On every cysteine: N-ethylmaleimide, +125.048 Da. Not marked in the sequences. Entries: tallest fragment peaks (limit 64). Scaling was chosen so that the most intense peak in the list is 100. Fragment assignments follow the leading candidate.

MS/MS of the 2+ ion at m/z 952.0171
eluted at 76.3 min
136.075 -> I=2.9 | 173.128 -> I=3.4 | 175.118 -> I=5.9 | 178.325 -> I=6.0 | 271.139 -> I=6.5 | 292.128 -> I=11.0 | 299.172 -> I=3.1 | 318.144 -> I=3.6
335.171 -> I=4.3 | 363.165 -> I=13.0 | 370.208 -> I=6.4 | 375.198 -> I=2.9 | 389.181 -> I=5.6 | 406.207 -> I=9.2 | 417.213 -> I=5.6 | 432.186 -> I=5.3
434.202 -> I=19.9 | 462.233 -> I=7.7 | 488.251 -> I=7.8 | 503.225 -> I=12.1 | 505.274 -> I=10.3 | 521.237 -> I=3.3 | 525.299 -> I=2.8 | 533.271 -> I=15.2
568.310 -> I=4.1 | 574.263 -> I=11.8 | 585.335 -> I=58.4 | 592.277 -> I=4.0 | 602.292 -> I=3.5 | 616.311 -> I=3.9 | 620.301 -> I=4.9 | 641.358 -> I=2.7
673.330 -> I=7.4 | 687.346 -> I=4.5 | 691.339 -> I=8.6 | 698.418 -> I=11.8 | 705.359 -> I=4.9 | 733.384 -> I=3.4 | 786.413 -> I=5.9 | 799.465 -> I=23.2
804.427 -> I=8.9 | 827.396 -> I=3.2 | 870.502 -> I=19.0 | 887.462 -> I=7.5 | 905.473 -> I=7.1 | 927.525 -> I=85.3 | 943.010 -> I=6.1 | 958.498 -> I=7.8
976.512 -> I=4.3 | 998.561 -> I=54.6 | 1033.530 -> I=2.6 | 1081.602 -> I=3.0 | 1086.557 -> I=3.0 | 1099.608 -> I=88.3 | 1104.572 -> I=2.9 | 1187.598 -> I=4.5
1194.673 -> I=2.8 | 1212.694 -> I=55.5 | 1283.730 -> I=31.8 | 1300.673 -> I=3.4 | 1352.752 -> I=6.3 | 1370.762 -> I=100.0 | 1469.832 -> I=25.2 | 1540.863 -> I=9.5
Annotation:
136.075	imm(Y)
175.118	y1
292.128	b3
299.172	internal GAAV
335.171	a4
363.165	b4
375.198	y3
406.207	a5
434.202	b5
505.274	a6
533.271	b6
568.310	y5-NH3
585.335	y5
602.292	b7-H2O
620.301	b7
673.330	b8-H2O
691.339	b8
698.418	y6
786.413	b9-H2O
799.465	y7
804.427	b9
870.502	y8
887.462	b10-H2O
905.473	b10
927.525	y9
943.010	precursor-H2O²⁺
958.498	b11-H2O
976.512	b11
998.561	y10
1033.530	b12
1081.602	y11-H2O
1086.557	b13-H2O
1099.608	y11
1104.572	b13
1187.598	b14-H2O
1194.673	y12-H2O
1212.694	y12
1283.730	y13
1352.752	y14-H2O
1370.762	y14
1469.832	y15
1540.863	y16
Proposed peptides:
1) AYGAAVSALTAGATIPLAER	confident, 99%
Mods: none; Matched intensity: 87%; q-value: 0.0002; Protein: Phosphatase and actin regulator (FGENESH: predicted gene_12.18, A0A0K3CMS9); Position in protein: 699-718; Taxon: Rhodotorula toruloides; Observed mass: 1902.020 Da

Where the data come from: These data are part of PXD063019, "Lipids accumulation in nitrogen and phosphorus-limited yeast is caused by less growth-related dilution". Organisms in this study: Yarrowia lipolytica and Rhodotorula toruloides. Sample details: strain: IFO0880; material: cells; method: label-free data-dependent acquisition, Orbitrap Fusion Lumos. Digestion was done with trypsin. Fragmentation used: HCD.